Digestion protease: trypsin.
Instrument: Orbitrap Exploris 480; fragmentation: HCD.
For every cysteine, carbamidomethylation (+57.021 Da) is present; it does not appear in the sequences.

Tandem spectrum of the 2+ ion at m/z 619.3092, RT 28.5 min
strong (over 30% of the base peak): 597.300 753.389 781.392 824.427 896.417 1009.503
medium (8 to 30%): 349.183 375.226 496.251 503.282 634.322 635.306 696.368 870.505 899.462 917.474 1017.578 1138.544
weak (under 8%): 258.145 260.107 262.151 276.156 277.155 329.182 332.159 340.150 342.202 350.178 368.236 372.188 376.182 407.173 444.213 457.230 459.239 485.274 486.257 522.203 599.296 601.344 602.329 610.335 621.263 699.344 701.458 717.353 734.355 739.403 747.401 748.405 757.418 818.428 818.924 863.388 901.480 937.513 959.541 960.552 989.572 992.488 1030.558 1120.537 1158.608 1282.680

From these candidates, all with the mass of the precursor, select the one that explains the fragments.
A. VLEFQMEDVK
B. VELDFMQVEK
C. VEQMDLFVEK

Select B (VELDFMQVEK). The b and y ions that match come to 3 for A, 10 for B and 5 for C.

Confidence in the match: 99%
Peak identities: 1009.503 y8; 896.417 y7; 781.392 y6; 634.322 y5; 1138.544 y9; 496.251 y8-H2O++; 503.282 y4; 375.226 y3; 258.145 y2-H2O; 276.156 y2; 1120.537 y9-H2O; 457.230 b4; 486.257 y4-NH3; 260.107 int(MQ); 522.203 int(DFMQ); 342.202 b3; 407.173 int(FMQ); 485.274 y4-H2O